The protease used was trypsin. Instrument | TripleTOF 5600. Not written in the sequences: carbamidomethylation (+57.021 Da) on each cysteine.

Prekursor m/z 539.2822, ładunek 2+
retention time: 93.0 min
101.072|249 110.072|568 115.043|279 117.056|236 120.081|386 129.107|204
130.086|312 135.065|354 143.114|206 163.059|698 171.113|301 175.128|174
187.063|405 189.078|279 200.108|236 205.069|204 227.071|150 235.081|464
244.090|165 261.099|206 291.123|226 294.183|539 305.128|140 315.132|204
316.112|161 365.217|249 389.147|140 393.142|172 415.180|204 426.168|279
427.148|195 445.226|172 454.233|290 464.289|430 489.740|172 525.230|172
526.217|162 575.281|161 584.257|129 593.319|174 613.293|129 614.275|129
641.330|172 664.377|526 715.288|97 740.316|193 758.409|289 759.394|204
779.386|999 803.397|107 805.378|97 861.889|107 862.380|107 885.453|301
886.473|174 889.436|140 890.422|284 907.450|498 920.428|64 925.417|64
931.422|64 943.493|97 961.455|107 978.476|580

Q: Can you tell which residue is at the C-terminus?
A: The residue is lysine (K).

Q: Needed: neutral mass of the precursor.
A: Taking the proton mass 1.00728 off the m/z and then multiplying by 2 gives 1076.550 Da.

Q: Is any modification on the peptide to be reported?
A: No, none.

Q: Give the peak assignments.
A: 294.183 (y2); 365.217 (y3); 464.289 (y4); 593.319 (y5); 664.377 (y6); 779.386 (y7); 907.450 (y8); 454.233 (y8++); 978.476 (y9); 489.740 (y9++); 171.113 (b2); 614.275 (b6); 130.086 (y1-NH3); 889.436 (y8-H2O); 890.422 (y8-NH3); 445.226 (y8-H2O++); 961.455 (y9-NH3); 315.132 (int(AQD)); 316.112 (int(DAE)); 415.180 (int(DAEV)); 120.081 (immonium F)

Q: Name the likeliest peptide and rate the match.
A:
#1 VAQDAEVAFK: 0.99